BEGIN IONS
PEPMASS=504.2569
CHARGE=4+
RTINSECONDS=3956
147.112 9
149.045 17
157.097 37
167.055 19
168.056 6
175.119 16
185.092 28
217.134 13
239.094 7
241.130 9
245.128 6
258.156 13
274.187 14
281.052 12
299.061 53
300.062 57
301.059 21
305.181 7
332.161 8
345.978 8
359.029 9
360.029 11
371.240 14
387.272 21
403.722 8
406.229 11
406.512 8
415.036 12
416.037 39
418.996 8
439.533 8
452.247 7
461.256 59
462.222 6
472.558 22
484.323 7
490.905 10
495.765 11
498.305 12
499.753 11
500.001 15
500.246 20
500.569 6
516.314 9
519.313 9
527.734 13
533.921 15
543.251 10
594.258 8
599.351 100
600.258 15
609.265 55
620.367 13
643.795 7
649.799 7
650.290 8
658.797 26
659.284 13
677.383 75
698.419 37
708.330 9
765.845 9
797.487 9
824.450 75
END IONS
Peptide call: TRIIDVVYNASNNELVR with a calcium ion in place of two protons (+37.947 Da) (unlocalised) (0.90)
Source protein: Small ribosomal subunit protein eS8 (Rps8, P62242); Organism: Mus musculus; Neutral mass: 2012.998 Da
Fragment matches: 175.119 y1 | 274.187 y2 | 387.272 y3 | 527.734 y9 2+ | 609.265 y10 2+ | 658.797 y11 2+ | 708.330 y12 2+ | 765.845 y13 2+ | 258.156 b2 | 371.240 b3 | 484.323 b4 | 599.351 b5 | 698.419 b6 | 797.487 b7 | 650.290 y5-H2O | 600.258 y10-H2O 2+ | 649.799 y11-H2O 2+ | 241.130 b2-NH3 | 499.753 p-H2O 4+ | 500.001 p-NH3 4+ | 498.305 int RIID

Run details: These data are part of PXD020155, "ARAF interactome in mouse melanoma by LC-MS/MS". The analysed material came from Mus musculus. The sample: strain: NRAS-mutated mouse melanoma cells; material: cultured melanoma cells; medium: HAM F-12 with 10% fetal bovine serum; extract: anti-ARAF immunoprecipitation, on-bead tryptic digest. Digestion protease: trypsin. Instrument: Q Exactive HF-X; fragmentation: HCD.